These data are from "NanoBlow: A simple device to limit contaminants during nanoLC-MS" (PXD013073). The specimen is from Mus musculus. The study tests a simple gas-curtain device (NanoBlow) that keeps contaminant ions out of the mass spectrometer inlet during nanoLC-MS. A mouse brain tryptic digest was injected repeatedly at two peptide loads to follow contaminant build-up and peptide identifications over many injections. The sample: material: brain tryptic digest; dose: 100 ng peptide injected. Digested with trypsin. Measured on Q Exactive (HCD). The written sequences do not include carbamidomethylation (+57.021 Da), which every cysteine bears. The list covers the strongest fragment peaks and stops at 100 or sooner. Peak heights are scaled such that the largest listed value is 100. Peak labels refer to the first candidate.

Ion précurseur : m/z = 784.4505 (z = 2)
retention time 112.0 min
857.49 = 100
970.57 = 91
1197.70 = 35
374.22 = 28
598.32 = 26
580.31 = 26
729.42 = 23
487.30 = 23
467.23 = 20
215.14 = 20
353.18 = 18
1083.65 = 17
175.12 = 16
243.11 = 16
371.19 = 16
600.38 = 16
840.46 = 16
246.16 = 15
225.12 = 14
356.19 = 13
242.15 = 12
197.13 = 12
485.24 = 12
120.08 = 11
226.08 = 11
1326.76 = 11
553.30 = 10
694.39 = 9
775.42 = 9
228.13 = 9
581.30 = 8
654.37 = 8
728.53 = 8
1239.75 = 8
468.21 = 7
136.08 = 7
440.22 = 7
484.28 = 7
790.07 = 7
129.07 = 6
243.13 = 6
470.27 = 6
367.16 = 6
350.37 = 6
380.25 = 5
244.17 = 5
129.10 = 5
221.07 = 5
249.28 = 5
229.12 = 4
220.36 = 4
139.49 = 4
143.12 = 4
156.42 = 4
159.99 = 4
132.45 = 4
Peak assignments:
175.12	y1
215.14	a2
225.12	b2-18
228.13	int. NL
242.15	int. LQ
243.11	int. QN
243.13	b2
246.16	y2
353.18	b3-18
356.19	int. LQN
371.19	b3
374.22	y3
467.23	b4-18
468.21	b4-17
470.27	y4-17
484.28	int. LIQE
485.24	b4
487.30	y4
580.31	b5-18
581.30	b5-17
598.32	b5
600.38	y5
654.37	y11-18^2
729.42	y6
840.46	y7-17
857.49	y7
970.57	y8
1083.65	y9
1197.70	y10
First choice: ELQNLIQELLQAR
Probability correct: 99%
Modified residues: none; Molecular formula: C68H118N20O22; Precursor mass error: +8.6 ppm; Matched intensity: 78%; Cleavages seen: 11 of 12; Neutral mass: 1566.886 Da